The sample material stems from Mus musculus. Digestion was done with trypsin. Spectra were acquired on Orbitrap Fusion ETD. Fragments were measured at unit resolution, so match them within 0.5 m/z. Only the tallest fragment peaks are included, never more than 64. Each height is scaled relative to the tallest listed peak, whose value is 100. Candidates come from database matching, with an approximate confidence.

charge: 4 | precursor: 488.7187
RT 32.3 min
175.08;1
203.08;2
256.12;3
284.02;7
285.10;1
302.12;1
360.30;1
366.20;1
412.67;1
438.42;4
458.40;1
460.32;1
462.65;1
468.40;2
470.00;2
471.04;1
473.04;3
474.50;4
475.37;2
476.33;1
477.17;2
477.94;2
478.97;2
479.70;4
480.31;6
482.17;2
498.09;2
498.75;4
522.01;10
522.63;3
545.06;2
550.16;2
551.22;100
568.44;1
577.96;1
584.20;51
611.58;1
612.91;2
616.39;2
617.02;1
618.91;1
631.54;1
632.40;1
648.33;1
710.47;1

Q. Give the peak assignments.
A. 522.01 y13^3, 551.22 y14^3 +S, 584.20 y15^3 +V, 203.08 b2 +DS

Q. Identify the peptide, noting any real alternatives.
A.
  DSVSAAWHTYDTDRDGR [99%]

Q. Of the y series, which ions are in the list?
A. y13, y14 and y15.

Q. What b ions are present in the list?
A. b2.

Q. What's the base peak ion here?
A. It is y14^3 at m/z 551.22: the last 14 residues (SAAWHTYDTDRDGR), charge 3+.